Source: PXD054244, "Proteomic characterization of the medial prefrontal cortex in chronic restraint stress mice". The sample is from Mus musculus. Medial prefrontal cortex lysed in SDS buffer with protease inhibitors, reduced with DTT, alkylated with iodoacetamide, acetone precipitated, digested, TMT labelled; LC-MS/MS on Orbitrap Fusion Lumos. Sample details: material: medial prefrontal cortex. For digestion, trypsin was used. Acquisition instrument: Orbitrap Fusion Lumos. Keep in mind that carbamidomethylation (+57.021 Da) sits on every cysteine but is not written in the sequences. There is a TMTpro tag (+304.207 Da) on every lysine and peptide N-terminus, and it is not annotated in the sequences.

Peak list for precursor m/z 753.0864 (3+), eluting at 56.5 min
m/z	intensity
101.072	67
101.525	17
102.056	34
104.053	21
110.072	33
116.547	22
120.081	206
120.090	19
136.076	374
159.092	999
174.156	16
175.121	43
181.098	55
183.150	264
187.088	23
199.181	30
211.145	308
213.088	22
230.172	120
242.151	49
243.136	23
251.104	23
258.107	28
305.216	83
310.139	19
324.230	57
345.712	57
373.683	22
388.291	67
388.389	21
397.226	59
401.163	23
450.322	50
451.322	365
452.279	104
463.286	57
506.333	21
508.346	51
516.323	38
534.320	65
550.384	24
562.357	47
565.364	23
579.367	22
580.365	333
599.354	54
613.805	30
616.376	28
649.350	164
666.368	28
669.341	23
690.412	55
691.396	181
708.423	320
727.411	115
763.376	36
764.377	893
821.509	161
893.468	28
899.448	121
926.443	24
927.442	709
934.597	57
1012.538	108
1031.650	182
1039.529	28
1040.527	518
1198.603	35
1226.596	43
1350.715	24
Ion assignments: y1+ +K 451.322, y2+ +E 580.365, y3+ +Q 708.423, y4+ +I 821.509, y5+ +L 934.597, y6+ +P 1031.650, y6++ 516.323, b2+ +GT 463.286, b3+ +A 534.320, b4+ +D 649.350, b5+ +D 764.377, b6+ +Y 927.442, b7+ +L 1040.527, b8+ +W 1226.596, y2-H2O+ 562.357, y3-H2O+ 690.412, y3-NH3+ 691.396, y3-H2O++ 345.712, a3+ 506.333, a6+ 899.448, a7+ 1012.538, a8+ 1198.603, int(PL-CO) 183.150, int(PL) 211.145, int(IQ) 242.151, int(QE) 258.107, int(PLI) 324.230, int(LWP) 397.226, Imm-Q 101.072, Imm-E 102.056, Imm-Y 136.076, Imm-W 159.092, tag ion 305.216
Peptide call: GTADDYLWPLIQEK
Reliability: 0.99
PTMs: only the fixed ones | Formula: C92[13C]14H163N19[15N]4O30 | Calculated monoisotopic mass: 2256.2287 Da | Mass error: +3.8 ppm | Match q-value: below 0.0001 | Taxon: Mus musculus | Stretches of unproven order: G1-T2